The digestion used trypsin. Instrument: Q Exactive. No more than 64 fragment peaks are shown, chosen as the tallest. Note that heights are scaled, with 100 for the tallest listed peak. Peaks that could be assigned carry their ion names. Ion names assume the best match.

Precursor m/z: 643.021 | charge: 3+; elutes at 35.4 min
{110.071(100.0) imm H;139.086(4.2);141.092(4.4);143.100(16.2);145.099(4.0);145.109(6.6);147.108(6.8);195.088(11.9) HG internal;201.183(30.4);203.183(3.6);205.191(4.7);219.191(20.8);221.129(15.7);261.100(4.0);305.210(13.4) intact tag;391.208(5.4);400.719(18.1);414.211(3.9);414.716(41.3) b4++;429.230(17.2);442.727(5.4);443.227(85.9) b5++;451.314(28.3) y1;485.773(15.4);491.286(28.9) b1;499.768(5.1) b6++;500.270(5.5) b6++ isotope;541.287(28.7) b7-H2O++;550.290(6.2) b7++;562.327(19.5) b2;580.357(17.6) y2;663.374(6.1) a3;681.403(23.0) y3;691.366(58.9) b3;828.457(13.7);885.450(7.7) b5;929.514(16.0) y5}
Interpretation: [+304.2054]-WAEHGLTFTEK[+304.2054]
Match confidence: firm
Molecular formula: C75[13C]14H135N21[15N]2O24
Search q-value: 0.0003
Organism: Ctenopharyngodon idella
Precursor neutral mass: 1926.041 Da
Order not shown by the fragments: none